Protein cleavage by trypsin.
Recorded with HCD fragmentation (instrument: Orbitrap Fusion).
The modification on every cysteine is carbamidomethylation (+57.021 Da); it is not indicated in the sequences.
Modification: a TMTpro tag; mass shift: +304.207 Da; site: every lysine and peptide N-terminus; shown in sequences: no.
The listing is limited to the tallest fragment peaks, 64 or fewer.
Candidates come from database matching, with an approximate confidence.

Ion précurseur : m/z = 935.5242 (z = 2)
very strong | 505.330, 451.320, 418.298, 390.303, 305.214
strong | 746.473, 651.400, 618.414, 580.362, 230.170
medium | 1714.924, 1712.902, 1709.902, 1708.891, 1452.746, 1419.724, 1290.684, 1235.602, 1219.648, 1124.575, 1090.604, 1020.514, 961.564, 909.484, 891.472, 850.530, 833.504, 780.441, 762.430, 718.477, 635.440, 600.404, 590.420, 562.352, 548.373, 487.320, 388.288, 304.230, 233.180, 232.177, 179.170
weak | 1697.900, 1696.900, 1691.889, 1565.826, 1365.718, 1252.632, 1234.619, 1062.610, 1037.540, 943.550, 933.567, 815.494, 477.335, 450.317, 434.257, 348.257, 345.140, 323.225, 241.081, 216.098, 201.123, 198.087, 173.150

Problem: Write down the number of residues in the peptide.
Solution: 11 residues in total.

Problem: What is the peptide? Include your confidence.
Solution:
* ISLQSQEEAEK, very strong

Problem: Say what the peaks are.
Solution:
int QS-H2O 198.087
int SL 201.123
int QS 216.098
tag ion 305.214
int SQE 345.140
a1 390.303
b1 418.298
y1 451.320
a2 477.335
b2-H2O 487.320
b2 505.330
y2-H2O 562.352
y2 580.362
a3 590.420
b3-H2O 600.404
b3 618.414
y3 651.400
a4 718.477
b4 746.473
y4-H2O 762.430
y4 780.441
b5-H2O 815.494
b5 833.504
y5-H2O 891.472
y5 909.484
a6 933.567
b6-H2O 943.550
b6 961.564
y6-NH3 1020.514
y6 1037.540
a7 1062.610
b7 1090.604
y7 1124.575
b8 1219.648
y8-H2O 1234.619
y8-NH3 1235.602
y8 1252.632
b9 1290.684
y9 1365.718
b10 1419.724
y10 1452.746

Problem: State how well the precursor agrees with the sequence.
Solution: The m/z calculates to 935.5243, so the error is -0.1 ppm.

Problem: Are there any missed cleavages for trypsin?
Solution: No site was missed.

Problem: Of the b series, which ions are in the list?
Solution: b1, b2, b3, b4, b5, b6, b7, b8, b9 and b10.

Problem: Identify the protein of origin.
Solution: NHS-like 2 (Nhsl2, A0ABK0LAX7), residues 1007 to 1017; it is shared, with other genes numbering 1.